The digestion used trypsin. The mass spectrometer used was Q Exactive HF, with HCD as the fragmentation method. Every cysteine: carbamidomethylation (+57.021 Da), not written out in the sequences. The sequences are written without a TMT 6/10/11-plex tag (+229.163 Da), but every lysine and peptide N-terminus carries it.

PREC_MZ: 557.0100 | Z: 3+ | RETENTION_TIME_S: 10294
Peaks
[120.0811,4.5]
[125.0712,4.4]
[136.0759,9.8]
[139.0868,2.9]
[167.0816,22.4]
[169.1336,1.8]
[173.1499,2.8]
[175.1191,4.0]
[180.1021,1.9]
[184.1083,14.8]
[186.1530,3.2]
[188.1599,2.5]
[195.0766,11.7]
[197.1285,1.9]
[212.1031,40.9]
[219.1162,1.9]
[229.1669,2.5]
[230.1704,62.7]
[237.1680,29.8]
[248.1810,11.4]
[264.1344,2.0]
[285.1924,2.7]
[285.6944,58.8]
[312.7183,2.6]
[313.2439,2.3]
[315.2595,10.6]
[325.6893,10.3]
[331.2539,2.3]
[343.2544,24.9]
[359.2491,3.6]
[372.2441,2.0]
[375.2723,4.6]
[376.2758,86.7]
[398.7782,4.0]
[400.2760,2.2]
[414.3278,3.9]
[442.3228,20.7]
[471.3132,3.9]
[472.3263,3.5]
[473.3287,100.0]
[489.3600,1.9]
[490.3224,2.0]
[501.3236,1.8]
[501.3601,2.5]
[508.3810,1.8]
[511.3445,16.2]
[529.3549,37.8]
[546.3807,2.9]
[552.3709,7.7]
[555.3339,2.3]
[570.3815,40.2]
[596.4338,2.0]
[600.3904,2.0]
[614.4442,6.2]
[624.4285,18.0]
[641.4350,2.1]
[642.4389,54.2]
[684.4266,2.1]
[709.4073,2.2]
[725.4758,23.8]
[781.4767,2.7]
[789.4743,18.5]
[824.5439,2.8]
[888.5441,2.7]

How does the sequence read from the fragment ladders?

The neutral mass calculated from the precursor m/z 557.0100 and charge 3+ is 1668.008 Da.

We read the y series from the C-terminus, starting from water plus a proton (19.018):
y1 376.2758: +357.2580 = K(+229.16)
y2 473.3287: +97.0529 = P
y3 570.3815: +97.0528 = P
y4 684.4266: +114.0451 = N
y5 781.4767: +97.0501 = P
From the final y ion to the full peptide (MH+): 887.54 = an unassigned stretch

The b-ion series, read from the N-terminus, with a start of 1.007 (one proton):
b1 343.2544: +342.2471 = L/I with the terminal +229.16
b2 442.3228: +99.0684 = V
b3 529.3549: +87.0321 = S
b4 642.4389: +113.0840 = L/I
b5 789.4743: +147.0354 = M(+15.99)
b6 888.5441: +99.0698 = V

Sequence matched: LVSLM[Oxidation]VPNPPK (theoretical mass 1668.005 Da). The ladders do not distinguish L from I.

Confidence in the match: 0.99
Peak identities:
* 473.3287 = y2
* 376.2758 = y1
* 230.1704 = tag ion
* 285.6944 = y3 2+
* 642.4389 = b4
* 212.1031 = internal PN
* 570.3815 = y3
* 529.3549 = b3
* 237.1680 = y2 2+
* 343.2544 = b1
* 725.4758 = b5-CH4SO
* 442.3228 = b2
* 789.4743 = b5
* 624.4285 = b4-H2O
* 511.3445 = b3-H2O
* 184.1083 = internal PN-CO
* 315.2595 = a1
* 552.3709 = y3-H2O
* 614.4442 = a4
* 414.3278 = a2
* 359.2491 = y1-NH3
* 824.5439 = b6-CH4SO
* 781.4767 = y5
* 888.5441 = b6
* 501.3601 = a3
* 684.4266 = y4
* 197.1285 = internal VP
* 169.1336 = internal VP-CO